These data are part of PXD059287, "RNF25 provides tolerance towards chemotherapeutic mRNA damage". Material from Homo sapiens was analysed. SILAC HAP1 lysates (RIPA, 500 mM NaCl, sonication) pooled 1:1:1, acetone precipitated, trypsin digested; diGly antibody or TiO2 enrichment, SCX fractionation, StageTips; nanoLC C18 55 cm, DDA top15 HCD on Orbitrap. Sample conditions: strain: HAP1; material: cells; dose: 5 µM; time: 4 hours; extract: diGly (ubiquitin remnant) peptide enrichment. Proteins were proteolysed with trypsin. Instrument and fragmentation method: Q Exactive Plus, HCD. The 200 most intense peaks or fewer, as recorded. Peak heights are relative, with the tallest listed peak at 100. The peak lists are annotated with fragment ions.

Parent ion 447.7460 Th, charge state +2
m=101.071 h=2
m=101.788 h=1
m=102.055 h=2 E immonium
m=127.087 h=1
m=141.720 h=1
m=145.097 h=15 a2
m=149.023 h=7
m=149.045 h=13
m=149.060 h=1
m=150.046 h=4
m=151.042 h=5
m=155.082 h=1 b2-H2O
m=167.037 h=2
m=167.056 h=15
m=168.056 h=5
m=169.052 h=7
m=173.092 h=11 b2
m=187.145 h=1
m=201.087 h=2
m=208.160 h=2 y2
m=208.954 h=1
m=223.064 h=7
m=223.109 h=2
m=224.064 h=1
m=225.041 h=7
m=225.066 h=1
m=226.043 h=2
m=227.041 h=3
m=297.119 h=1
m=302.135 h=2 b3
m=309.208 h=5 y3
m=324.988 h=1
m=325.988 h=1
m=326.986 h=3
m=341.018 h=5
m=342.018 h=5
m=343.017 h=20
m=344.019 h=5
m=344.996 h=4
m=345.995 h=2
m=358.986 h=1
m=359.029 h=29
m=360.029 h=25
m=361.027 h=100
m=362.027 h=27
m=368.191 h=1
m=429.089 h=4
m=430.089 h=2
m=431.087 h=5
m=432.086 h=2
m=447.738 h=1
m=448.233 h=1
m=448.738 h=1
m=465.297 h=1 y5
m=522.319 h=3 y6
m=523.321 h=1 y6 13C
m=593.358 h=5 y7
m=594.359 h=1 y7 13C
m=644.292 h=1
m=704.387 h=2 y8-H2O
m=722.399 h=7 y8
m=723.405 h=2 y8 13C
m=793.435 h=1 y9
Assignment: TAEAGGVTGK(+4)
Estimated probability: 99%
Elemental formula: C36H59[2H]4N11O15 | Calculated mass: 893.4756 Da | Explained intensity: 15% | Cleavages seen: 7 of 9 | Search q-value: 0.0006 | Order not fixed by the main ion series: G6-V7, G9-K10